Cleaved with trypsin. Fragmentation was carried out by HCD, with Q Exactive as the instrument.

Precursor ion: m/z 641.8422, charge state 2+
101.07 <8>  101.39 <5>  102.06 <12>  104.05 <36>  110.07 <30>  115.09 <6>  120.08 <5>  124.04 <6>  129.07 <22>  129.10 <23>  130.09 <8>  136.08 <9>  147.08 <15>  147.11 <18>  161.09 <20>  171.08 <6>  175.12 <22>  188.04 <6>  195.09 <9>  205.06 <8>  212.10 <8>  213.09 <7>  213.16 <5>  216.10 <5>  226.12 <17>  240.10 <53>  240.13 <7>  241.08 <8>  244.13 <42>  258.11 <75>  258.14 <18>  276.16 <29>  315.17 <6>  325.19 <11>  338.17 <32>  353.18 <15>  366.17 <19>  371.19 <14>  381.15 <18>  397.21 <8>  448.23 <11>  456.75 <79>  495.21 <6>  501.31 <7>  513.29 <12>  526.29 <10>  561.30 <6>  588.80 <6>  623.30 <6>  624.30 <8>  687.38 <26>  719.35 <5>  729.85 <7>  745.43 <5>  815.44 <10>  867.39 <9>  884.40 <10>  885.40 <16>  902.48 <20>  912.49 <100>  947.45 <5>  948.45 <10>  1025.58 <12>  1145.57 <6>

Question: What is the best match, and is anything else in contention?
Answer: {"EQLPQGEVQVR": 0.99}

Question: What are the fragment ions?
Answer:
mz,ion
175.12,y1
501.31,y4
687.38,y6
815.44,y7
912.49,y8
456.75,y8(2+)
1025.58,y9
513.29,y9(2+)
258.11,b2
371.19,b3
448.23,y8-17(2+)
240.10,b2-18
241.08,b2-17
353.18,b3-18
102.06,a1
226.12,internal PQ
101.07,immonium Q